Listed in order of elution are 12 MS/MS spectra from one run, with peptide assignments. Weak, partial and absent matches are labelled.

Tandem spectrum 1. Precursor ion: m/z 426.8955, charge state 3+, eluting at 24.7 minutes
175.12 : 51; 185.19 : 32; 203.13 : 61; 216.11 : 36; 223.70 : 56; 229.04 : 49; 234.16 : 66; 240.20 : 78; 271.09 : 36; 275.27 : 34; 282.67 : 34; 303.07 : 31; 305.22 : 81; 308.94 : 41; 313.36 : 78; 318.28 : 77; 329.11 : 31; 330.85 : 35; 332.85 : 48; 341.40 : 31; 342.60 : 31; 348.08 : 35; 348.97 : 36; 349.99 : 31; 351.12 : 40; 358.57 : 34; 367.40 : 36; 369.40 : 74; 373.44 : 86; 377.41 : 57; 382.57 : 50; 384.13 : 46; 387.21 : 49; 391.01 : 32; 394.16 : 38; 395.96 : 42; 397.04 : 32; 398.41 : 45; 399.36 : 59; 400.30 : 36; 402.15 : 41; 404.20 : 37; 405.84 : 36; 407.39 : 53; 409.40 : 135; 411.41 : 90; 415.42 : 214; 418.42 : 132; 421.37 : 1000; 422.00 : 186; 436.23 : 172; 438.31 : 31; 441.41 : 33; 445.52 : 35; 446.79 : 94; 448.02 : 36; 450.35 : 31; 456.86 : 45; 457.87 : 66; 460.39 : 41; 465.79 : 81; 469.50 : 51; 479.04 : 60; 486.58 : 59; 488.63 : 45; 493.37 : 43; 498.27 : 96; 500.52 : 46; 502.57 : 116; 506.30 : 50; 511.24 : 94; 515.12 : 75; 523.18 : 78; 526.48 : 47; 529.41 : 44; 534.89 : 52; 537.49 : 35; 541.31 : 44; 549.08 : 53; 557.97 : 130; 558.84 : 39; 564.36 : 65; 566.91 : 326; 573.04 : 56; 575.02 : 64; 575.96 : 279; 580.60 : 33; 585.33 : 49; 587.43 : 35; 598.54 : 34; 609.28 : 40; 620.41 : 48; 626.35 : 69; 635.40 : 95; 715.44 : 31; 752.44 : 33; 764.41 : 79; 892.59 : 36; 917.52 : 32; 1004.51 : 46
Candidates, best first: no confident match

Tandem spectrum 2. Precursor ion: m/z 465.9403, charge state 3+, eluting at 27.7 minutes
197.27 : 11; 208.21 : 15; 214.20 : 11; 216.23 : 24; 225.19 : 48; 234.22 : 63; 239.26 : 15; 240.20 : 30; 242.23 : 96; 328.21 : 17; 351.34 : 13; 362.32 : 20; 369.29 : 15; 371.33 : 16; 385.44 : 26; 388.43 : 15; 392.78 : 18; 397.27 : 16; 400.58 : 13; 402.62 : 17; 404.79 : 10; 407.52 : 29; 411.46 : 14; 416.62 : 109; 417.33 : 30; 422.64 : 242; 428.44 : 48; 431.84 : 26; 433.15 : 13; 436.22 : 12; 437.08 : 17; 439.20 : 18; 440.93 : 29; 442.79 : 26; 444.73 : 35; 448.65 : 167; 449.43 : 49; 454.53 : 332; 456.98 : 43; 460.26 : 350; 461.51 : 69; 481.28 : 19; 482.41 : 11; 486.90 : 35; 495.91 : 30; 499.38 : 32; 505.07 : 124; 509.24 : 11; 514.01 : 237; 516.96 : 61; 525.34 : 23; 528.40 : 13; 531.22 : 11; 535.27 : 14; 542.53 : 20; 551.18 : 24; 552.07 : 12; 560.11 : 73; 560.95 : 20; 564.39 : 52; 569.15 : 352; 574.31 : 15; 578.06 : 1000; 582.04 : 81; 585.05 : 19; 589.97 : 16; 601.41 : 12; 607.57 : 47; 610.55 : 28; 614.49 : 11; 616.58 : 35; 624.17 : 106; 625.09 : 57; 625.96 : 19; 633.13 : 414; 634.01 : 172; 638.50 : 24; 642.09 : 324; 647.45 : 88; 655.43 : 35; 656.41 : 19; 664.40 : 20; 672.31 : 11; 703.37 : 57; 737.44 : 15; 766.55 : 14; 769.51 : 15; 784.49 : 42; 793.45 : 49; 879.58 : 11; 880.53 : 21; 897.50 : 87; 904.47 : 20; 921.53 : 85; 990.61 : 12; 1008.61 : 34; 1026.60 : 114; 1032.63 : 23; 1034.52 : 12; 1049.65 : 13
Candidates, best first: not identified

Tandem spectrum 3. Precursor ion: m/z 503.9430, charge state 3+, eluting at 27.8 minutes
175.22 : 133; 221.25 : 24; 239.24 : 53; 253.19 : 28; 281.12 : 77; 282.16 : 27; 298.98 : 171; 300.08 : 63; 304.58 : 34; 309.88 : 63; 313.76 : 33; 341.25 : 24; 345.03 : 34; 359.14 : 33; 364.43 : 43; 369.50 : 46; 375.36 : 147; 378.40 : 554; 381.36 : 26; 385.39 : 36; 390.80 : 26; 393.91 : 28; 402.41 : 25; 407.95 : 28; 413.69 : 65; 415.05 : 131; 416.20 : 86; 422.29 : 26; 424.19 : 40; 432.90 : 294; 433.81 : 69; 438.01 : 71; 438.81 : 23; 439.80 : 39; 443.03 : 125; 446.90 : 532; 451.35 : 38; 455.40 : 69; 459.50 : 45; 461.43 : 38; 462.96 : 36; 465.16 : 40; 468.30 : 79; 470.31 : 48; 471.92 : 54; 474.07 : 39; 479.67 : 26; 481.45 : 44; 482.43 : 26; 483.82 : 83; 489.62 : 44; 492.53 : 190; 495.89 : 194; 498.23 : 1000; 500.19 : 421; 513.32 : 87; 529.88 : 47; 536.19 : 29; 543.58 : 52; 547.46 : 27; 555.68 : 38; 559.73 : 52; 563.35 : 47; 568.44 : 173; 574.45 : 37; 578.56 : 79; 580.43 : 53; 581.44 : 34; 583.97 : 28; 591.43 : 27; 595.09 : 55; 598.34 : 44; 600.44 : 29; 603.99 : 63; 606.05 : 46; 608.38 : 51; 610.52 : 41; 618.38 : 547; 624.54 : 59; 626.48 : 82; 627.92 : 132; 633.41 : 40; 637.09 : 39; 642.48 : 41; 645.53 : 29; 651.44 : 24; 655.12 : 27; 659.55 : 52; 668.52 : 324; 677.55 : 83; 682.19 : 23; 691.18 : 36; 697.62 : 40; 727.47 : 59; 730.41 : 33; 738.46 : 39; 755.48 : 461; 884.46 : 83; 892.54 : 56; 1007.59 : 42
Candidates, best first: no peptide assigned

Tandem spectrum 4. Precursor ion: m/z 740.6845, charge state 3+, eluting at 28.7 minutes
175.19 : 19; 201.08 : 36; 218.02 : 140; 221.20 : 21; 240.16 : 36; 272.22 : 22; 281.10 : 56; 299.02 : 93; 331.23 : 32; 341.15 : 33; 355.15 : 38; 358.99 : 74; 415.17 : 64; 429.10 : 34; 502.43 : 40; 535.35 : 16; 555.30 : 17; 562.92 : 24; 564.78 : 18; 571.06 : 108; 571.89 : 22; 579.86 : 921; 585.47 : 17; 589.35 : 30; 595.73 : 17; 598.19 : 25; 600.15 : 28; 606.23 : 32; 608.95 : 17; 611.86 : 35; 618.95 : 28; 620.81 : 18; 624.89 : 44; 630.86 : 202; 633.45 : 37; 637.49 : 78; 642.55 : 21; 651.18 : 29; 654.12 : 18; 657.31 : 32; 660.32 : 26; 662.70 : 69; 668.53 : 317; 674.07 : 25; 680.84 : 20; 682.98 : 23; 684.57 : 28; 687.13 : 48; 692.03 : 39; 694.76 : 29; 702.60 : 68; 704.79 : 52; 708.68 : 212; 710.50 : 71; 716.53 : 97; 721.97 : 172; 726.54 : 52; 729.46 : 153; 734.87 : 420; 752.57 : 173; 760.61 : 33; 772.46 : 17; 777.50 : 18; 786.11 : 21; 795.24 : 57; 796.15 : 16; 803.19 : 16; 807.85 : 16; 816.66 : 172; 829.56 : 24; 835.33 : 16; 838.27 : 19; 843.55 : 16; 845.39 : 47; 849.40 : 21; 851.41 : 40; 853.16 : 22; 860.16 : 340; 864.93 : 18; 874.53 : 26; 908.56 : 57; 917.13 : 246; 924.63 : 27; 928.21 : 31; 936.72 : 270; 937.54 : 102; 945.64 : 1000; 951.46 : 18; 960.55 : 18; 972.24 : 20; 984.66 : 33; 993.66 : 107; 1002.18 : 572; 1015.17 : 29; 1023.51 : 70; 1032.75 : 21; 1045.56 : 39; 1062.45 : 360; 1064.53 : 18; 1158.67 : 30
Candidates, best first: not identified

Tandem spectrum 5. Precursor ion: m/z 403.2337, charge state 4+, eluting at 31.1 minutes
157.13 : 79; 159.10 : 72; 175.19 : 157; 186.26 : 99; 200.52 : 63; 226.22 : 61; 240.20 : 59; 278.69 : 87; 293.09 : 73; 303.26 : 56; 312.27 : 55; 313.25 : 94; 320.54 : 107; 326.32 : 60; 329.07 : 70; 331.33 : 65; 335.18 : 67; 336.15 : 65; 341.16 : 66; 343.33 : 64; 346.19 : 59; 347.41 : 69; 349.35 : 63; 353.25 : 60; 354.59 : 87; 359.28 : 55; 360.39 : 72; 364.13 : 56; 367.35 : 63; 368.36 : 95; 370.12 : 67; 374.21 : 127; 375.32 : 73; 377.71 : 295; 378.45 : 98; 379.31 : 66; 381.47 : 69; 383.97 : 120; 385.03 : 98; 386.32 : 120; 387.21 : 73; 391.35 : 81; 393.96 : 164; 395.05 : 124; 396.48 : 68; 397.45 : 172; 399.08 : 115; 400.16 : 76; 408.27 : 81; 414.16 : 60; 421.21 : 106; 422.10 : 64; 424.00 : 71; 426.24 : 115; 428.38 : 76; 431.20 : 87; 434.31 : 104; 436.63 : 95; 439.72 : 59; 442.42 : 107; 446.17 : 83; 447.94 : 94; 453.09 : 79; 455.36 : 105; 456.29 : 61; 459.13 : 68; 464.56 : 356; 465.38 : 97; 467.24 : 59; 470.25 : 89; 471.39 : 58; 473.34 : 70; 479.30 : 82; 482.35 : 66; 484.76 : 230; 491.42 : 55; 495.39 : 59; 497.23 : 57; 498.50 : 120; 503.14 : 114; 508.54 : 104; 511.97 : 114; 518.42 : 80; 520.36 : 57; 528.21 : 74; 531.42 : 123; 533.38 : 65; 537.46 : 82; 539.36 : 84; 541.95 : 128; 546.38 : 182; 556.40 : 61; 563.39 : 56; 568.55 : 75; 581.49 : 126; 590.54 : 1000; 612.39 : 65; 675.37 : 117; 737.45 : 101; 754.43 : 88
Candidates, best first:
- SASGKPSKIPTPQRR, firm
Taxon: Pogona vitticeps
Annotation: y1 at 175.19; y2 at 331.33; y4 at 556.40; y6 at 754.43; y7++ at 434.31; y8++ at 498.50; y9++ at 541.95; y10++ at 590.54; b2 at 159.10; b4 at 303.26; b5 at 431.20; y6-NH3 at 737.45

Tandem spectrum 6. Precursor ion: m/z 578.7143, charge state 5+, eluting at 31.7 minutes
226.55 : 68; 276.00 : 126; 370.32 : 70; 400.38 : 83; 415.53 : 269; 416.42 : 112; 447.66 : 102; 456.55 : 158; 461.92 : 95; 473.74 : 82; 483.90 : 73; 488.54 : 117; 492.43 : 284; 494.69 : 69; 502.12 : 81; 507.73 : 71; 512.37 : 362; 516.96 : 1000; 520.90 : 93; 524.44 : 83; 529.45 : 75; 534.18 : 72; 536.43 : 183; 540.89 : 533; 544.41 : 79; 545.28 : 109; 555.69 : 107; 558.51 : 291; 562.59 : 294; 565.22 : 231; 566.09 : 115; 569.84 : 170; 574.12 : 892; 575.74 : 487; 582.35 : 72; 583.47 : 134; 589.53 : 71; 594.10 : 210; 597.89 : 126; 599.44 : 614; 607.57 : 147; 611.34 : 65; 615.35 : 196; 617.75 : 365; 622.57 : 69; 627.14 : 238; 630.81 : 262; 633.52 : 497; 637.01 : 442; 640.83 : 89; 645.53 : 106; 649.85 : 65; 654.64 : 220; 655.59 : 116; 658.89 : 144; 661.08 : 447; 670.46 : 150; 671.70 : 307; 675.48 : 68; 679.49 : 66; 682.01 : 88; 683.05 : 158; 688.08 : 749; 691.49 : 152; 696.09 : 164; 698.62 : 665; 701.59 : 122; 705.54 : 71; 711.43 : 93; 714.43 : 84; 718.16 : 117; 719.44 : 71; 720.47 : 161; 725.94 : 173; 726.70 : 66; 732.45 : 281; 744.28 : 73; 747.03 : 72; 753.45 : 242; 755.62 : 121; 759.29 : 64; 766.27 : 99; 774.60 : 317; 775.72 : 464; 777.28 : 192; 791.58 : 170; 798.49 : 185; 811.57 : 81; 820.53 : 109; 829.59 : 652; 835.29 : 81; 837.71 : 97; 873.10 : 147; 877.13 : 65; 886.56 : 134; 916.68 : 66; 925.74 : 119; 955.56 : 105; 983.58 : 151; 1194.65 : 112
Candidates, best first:
- SGNKPDAKIASSGKPEKPNPGPVATGEKK, firm
Taxon: Pogona vitticeps
Annotation: y5 at 562.59; y6 at 633.52; y7 at 732.45; y8 at 829.59; y8++ at 415.53; y9 at 886.56; y10 at 983.58; y19+++ at 637.01; b6 at 599.44; b7 at 670.46; b8 at 798.49; b9++ at 456.55; b13++ at 607.57; b14++ at 671.70; b21+++ at 688.08; y5-H2O at 544.41; y8-H2O at 811.57; b4-NH3 at 370.32; b6-NH3 at 582.35

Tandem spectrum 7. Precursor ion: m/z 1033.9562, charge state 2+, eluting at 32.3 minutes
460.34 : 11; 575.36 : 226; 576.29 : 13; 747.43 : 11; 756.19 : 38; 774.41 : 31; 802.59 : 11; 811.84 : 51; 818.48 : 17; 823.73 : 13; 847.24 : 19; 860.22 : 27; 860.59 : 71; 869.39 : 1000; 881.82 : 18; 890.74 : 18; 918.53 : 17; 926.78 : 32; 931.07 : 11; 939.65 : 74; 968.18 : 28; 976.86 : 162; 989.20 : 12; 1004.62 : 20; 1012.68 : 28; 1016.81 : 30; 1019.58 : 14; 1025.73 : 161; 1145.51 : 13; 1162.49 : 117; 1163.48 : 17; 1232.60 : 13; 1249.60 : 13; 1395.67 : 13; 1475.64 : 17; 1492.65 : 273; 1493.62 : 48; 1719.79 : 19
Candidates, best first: not identified

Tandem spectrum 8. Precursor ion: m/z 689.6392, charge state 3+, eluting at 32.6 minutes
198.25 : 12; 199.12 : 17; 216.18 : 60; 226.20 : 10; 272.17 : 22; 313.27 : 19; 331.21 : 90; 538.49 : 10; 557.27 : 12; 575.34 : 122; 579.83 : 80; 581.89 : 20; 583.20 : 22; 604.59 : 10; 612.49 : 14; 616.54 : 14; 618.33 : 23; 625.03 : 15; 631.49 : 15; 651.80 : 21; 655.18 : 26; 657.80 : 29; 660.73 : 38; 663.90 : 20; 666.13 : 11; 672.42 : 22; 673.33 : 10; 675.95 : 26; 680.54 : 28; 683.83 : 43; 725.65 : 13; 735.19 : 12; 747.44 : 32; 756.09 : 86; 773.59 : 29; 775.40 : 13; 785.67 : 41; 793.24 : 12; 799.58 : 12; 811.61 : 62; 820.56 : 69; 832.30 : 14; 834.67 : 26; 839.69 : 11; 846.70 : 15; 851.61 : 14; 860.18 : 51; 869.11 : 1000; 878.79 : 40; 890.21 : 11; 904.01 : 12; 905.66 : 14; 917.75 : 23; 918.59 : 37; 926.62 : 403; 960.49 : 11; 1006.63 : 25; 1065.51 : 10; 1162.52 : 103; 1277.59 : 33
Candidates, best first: none found

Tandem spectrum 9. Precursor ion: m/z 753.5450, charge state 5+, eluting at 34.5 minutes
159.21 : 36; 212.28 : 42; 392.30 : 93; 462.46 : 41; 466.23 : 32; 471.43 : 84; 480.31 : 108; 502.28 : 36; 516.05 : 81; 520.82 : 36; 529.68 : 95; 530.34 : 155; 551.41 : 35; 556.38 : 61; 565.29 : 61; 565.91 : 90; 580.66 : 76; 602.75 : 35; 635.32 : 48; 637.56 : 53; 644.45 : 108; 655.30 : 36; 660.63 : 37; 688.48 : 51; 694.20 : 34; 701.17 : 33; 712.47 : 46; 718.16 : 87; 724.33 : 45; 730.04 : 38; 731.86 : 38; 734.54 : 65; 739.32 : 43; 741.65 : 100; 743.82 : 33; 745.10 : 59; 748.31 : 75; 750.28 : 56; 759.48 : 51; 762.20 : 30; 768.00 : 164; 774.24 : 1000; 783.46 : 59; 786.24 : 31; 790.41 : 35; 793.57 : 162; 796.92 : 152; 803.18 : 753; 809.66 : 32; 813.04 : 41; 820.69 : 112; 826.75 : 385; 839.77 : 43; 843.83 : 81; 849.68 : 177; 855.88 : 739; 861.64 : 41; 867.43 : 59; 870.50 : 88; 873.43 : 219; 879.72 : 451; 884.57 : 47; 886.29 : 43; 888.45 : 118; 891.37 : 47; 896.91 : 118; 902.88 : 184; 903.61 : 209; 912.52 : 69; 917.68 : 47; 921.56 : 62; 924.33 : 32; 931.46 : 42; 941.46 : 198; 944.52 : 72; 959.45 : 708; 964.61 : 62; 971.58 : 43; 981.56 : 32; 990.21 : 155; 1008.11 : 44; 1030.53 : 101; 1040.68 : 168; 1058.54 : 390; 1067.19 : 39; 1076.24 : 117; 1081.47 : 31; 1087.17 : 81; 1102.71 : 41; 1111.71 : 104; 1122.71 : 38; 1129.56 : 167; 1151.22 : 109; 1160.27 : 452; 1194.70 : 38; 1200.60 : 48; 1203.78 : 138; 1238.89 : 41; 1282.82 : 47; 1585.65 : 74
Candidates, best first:
- SASFHPSSSAVAASASPAATHQKPC(cam)C(cam)SHGKDHDSGTK, firm
Taxon: Pogona vitticeps
Annotation: y4 at 392.30; y9 at 944.52; y10 at 1081.47; y14 at 1585.65; y14++ at 793.57; y16++ at 921.56; y17++ at 990.21; y18++ at 1040.68; y19++ at 1076.24; y20++ at 1111.71; y20+++ at 741.65; y21++ at 1160.27; y22++ at 1203.78; y22+++ at 803.18; y23+++ at 826.75; y24++ at 1282.82; y24+++ at 855.88; y26+++ at 902.88; b2 at 159.21; b5 at 530.34; b9 at 888.45; b10 at 959.45; b10++ at 480.31; b11 at 1058.54; b11++ at 529.68; b12 at 1129.56; b12++ at 565.29; b13 at 1200.60; y21-H2O++ at 1151.22; b8-H2O at 783.46; b10-H2O at 941.46; b10-H2O++ at 471.43; a5 at 502.28; a10 at 931.46; a11 at 1030.53; b14++ or y6 at 644.45; b9-H2O or y8-NH3 at 870.50

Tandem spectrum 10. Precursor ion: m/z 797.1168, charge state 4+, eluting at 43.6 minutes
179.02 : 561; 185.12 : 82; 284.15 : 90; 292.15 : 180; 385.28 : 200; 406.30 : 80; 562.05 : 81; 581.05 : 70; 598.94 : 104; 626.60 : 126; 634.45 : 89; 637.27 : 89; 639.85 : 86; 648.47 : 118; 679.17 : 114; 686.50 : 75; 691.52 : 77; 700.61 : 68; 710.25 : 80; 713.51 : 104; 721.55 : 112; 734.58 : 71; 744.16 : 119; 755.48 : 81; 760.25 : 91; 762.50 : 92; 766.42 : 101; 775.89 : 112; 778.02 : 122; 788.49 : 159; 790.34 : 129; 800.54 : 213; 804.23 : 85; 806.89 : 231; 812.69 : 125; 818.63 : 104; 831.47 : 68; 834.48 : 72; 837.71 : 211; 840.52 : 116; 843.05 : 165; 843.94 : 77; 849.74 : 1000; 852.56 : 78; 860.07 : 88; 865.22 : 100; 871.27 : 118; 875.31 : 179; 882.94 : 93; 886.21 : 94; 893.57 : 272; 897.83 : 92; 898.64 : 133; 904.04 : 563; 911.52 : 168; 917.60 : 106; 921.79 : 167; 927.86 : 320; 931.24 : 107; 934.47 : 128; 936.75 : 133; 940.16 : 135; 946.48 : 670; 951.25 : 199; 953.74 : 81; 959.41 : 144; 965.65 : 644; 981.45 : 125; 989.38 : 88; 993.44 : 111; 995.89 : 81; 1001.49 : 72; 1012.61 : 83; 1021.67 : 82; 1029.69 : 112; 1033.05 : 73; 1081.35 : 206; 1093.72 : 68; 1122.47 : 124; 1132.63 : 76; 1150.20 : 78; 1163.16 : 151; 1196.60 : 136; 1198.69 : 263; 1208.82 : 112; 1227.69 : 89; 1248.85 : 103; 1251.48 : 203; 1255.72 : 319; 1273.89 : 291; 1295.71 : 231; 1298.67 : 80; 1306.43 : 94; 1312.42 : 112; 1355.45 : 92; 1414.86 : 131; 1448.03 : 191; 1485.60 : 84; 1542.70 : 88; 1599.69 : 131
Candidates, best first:
- SPVTPQGKADGSAVPGSRVHEEDDEYAGGLC(cam), firm
Taxon: Pogona vitticeps
Annotation: y1 at 179.02; y2 at 292.15; y4 at 406.30; y29+++ at 1001.49; b2 at 185.12; b3 at 284.15; b4 at 385.28; b13 at 1196.60; b14 at 1295.71; b14++ at 648.47; b21++ at 1029.69; b25++ at 1273.89; b25+++ at 849.74; b26++ at 1355.45; b26+++ at 904.04; b27+++ at 927.86; b29++ at 1448.03; b13++ or y16+++ at 598.94; b10 or y9-H2O at 981.45

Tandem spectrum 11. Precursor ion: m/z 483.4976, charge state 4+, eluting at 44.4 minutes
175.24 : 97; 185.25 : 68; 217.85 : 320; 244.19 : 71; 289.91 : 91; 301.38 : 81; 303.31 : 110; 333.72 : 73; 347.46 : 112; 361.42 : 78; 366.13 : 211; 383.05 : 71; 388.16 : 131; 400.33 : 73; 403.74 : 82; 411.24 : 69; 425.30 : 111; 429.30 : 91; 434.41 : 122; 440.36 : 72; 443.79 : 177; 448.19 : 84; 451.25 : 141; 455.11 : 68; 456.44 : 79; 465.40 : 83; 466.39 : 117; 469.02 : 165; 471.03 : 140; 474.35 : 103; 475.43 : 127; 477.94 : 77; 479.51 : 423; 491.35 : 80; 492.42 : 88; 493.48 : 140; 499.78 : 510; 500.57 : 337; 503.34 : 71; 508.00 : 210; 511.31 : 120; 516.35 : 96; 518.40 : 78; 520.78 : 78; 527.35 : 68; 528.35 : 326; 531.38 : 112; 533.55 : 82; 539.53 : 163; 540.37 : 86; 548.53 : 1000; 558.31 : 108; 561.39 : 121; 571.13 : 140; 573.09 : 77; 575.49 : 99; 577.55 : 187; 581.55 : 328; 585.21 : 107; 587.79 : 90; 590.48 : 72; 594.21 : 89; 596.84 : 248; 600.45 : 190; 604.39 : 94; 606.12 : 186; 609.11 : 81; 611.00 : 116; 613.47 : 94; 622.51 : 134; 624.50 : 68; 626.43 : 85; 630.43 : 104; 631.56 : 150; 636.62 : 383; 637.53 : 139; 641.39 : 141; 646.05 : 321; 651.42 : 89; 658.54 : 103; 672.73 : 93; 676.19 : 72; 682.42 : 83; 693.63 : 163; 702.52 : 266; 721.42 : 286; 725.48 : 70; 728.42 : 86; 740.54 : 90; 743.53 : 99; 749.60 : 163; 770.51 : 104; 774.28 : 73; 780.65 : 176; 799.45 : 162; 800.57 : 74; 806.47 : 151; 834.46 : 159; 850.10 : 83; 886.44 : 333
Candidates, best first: unidentified

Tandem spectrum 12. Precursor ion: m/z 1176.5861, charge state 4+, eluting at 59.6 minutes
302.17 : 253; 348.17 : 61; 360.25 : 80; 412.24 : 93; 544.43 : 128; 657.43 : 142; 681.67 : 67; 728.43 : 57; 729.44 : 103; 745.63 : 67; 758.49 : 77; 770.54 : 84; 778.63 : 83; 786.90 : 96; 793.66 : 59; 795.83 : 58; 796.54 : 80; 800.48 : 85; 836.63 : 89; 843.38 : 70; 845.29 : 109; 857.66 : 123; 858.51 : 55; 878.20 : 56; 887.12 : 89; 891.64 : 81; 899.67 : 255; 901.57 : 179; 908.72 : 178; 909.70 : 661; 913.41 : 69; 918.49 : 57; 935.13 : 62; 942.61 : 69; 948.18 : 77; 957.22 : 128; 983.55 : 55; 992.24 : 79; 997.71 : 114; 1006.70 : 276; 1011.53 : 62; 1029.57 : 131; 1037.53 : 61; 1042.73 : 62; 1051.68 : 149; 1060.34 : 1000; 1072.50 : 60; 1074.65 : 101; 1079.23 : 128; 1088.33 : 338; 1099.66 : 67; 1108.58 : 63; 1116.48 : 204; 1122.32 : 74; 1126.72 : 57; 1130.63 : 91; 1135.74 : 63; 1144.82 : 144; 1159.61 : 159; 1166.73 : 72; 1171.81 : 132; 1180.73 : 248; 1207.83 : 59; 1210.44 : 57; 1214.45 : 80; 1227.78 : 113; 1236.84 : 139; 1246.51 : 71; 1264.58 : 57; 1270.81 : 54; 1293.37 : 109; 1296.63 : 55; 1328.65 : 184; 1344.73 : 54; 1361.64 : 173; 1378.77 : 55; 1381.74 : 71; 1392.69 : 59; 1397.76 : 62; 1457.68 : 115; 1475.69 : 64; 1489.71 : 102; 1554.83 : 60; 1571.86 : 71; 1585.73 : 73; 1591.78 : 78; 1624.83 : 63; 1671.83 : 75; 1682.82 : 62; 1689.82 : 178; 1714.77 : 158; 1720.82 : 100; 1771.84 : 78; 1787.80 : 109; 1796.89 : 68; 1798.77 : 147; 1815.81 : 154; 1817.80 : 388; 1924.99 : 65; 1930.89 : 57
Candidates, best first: no reliable match

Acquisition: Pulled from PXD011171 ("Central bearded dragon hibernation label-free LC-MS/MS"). The sample material stems from Pogona vitticeps. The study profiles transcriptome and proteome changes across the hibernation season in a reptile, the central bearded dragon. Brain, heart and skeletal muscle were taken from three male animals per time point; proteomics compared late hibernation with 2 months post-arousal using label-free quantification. The digesting enzyme was trypsin. Tandem mass spectra were obtained on Orbitrap Fusion Lumos. Fragment m/z values are accurate only to about 0.5.